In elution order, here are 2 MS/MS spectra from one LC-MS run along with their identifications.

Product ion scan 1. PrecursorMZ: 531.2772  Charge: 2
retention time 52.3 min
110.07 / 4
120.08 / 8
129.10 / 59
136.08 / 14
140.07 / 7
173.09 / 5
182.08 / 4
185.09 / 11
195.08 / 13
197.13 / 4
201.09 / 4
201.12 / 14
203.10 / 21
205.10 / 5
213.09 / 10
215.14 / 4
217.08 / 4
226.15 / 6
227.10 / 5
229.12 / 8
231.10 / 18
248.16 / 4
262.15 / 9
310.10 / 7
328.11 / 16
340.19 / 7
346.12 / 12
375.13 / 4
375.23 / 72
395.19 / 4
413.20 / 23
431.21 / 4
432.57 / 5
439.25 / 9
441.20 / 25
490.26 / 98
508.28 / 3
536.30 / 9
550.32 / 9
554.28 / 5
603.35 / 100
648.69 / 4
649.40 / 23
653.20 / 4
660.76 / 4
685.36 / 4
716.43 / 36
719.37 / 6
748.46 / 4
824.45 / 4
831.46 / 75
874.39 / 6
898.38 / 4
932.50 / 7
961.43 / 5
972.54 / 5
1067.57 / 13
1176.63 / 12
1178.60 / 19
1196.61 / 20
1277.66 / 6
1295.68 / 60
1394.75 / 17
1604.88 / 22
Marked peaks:
603.35  y5
490.26  y4
831.46  y7
375.23  y3
716.43  y6
441.20  b4-H2O
203.10  a2
231.10  b2
328.11  b3-H2O
201.12  internal DL-CO
346.12  b3
213.09  b2-H2O
262.15  y2
229.12  internal DL
932.50  y8
554.28  b5-H2O
217.08  internal TD
Potential peptides:
* ETDLLDIRS - 0.99

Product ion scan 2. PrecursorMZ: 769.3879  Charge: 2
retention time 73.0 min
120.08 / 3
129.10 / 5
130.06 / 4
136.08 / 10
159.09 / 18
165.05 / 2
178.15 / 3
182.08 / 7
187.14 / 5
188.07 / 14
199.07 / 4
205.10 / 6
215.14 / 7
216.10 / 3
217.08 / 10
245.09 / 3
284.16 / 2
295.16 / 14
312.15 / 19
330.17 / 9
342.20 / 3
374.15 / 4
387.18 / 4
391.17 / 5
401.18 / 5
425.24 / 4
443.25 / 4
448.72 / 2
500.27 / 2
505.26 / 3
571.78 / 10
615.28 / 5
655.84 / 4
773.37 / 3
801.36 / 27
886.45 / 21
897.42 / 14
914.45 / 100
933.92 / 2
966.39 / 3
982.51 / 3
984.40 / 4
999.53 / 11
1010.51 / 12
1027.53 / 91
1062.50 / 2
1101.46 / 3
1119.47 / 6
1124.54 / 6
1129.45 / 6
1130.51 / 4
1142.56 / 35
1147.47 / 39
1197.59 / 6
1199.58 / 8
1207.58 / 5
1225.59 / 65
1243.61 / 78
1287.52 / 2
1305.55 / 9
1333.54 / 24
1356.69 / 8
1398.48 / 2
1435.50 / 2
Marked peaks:
914.45  b7
1027.53  b8
1243.61  b10
1225.59  b10-H2O
1142.56  b9
801.36  b6
886.45  a7
312.15  internal IDT-H2O
159.09  Imm-W
295.16  y2
897.42  b7-NH3
999.53  a8
571.78  b9^2+
136.08  Imm-Y
217.08  internal TD
330.17  internal IDT
1356.69  b11
182.08  y1
215.14  internal TL
1124.54  b9-H2O
401.18  b6^2+
187.14  internal TL-CO
615.28  b5
443.25  internal LIDT
199.07  b2-NH3
505.26  b8-H2O^2+
773.37  a6
342.20  internal LID
216.10  b2
448.72  b7-H2O^2+
Potential peptides:
* NTDRQWLIDTLY - 0.98

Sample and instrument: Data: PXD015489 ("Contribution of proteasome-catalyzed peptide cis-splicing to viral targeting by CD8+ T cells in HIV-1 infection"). Sample organism: Homo sapiens. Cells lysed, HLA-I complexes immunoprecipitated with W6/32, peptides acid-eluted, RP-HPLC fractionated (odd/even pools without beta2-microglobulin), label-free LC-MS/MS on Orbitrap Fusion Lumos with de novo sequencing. Recorded for this sample: strain: C8166; material: T cell line cells; treatment: uninfected; extract: HLA class I-bound peptides (W6/32 immunoprecipitation). Enzyme: none (no digestion step). Acquisition was done on Orbitrap Fusion Lumos.